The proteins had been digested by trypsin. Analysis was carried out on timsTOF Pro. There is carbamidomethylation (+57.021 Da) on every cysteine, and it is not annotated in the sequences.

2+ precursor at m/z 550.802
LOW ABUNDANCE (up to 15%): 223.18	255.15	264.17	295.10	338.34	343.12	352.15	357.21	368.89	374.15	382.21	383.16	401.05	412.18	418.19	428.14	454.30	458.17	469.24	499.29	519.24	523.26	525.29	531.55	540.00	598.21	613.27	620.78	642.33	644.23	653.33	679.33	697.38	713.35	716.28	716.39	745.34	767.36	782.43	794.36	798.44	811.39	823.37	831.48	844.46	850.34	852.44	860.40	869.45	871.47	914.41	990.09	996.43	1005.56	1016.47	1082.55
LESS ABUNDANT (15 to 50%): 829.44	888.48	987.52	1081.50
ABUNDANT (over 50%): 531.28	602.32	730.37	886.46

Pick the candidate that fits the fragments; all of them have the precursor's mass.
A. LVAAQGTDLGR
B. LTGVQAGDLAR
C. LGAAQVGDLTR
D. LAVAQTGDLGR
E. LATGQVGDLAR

LTGVQAGDLAR (B).

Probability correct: 99%
Marked peaks: 531.28 y5, 602.32 y6, 730.37 y7, 829.44 y8, 886.46 y9, 987.52 y10, 499.29 b5, 713.35 y7-17, 869.45 y9-17